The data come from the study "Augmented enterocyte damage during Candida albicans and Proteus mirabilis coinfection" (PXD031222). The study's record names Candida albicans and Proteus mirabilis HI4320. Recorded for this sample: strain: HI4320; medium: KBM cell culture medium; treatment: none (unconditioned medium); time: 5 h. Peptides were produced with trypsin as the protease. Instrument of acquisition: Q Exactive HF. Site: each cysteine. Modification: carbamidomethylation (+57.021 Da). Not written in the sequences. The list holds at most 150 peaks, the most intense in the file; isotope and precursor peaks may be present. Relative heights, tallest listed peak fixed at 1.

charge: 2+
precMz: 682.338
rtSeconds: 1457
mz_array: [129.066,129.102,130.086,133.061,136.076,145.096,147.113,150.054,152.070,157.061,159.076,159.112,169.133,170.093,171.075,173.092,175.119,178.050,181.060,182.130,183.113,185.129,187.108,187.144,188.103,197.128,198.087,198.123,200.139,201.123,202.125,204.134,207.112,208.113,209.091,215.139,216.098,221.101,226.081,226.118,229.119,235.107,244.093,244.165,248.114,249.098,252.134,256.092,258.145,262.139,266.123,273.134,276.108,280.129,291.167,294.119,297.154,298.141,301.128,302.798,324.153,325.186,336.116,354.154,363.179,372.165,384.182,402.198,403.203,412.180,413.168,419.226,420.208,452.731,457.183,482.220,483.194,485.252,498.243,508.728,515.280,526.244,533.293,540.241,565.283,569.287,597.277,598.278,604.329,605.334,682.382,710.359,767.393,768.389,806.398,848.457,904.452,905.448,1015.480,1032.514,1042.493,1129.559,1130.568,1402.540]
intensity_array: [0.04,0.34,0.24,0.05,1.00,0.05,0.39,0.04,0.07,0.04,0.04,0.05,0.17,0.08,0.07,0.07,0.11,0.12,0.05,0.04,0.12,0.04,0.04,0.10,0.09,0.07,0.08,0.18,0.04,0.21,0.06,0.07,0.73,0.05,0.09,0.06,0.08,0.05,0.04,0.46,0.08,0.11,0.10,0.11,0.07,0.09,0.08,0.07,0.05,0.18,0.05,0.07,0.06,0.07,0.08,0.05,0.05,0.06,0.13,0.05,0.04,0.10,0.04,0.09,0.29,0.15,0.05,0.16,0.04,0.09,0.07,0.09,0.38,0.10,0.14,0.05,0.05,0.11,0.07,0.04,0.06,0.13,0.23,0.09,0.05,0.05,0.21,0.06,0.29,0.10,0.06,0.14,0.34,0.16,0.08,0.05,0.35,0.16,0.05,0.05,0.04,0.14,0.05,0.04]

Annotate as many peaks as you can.
147.113: y1; 262.139: y2; 420.208: y4; 533.293: y5; 604.329: y6; 767.393: y7; 904.452: y8; 452.731: y8 2+; 1032.514: y9; 1129.559: y10; 565.283: y10 2+; 235.107: b2; 597.277: b5; 129.102: y1-H2O; 130.086: y1-NH3; 402.198: y4-H2O; 515.280: y5-H2O; 1015.480: y9-NH3; 207.112: a2; 159.076: internal-GT; 185.129: internal-AI; 198.123: internal-PQ-CO; 226.118: internal-PQ; 266.123: internal-QH; 273.134: internal-HY-CO; 301.128: internal-HY; 363.179: internal-PQH; 372.165: internal-HYA; 485.252: internal-HYAI; 526.244: internal-YPQH; 710.359: internal-PQHYAI; 136.076: imm. Y; 403.203: y4-H2O isotope; 598.278: b5 isotope; 605.334: y6 isotope; 768.389: y7 isotope; 905.448: y8 isotope; 1130.568: y10 isotope

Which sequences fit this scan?
1. AYPQHYAIGTDK	99%

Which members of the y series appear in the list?
y1, y2, y4, y5, y6, y7, y8, y9 and y10.

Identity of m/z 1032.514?
The ion y9 accounts for m/z 1032.514: the last 9 residues (QHYAIGTDK), charge 1+.

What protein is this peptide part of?
Dipeptidase (PMI0803, B4ET72, Proteus mirabilis), residues 383 to 394.